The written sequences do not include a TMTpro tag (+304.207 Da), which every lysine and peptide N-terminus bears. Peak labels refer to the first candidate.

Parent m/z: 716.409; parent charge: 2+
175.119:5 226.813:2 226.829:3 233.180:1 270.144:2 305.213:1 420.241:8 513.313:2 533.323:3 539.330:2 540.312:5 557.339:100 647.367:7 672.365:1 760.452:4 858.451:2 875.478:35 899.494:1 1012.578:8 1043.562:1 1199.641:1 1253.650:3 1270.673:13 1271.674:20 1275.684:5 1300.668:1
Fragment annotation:
m/z 175.119: y(1)
m/z 270.144: PAT internal
m/z 305.213: cleaved tag
m/z 420.241: b(1)
m/z 533.323: b(2)
m/z 539.330: y(5)-H2O
m/z 540.312: y(5)-NH3
m/z 557.339: y(5)
m/z 647.367: b(3)
m/z 672.365: y(6)
m/z 760.452: b(4)
m/z 858.451: b(5)-NH3
m/z 875.478: b(5)
m/z 899.494: y(8)
m/z 1012.578: y(9)
m/z 1043.562: b(7)
Suggested sequence: DLNIDPATLR (0.99)
Mods: only the fixed ones
Chemical formula: C56[13C]7H107N15[15N]2O20
Calculated mass: 1430.8054 Da
Intensity explained: 78%
Cleavages seen: 7 of 9
Neutral mass: 1430.803 Da

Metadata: Protein cleavage by trypsin. The mass spectrometer was Orbitrap Fusion Lumos.